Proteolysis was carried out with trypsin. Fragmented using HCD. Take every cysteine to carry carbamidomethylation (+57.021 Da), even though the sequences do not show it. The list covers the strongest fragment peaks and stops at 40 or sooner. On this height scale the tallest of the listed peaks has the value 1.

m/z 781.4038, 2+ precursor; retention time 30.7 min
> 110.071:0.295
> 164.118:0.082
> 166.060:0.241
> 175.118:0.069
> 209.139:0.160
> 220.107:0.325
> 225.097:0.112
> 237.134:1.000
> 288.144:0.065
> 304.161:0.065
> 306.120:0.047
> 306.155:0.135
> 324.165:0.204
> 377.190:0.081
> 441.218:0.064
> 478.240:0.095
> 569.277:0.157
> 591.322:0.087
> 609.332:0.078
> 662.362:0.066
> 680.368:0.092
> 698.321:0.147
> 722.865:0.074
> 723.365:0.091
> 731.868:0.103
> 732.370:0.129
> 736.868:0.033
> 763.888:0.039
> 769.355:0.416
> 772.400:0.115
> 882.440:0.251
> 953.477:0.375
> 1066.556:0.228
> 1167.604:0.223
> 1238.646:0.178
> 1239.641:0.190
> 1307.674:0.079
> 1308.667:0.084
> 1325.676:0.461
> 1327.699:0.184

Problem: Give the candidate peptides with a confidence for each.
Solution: {"VHSATLAIAEQHER": "99%"}

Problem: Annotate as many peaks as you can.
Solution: 237.134 is b2, 1325.676 is y12, 769.355 is y6, 953.477 is y8, 110.071 is imm H, 882.440 is y7, 1066.556 is y9, 1167.604 is y10, 324.165 is b3, 1239.641 is y11 M+1, 1238.646 is y11, 209.139 is a2, 569.277 is y4, 698.321 is y5, 306.155 is b3-H2O, 732.370 is y13 2+ M+1, 772.400 is p-H2O 2+, 225.097 is internal HS, 731.868 is y13 2+, 478.240 is b5-H2O, 680.368 is b7, 723.365 is y13-H2O 2+ M+1, 591.322 is b6-H2O, 1308.667 is y12-H2O M+1, 377.190 is b4-H2O, 1307.674 is y12-H2O, 609.332 is b6, 722.865 is y13-H2O 2+, 175.118 is y1, 662.362 is b7-H2O, 304.161 is y2, 441.218 is y3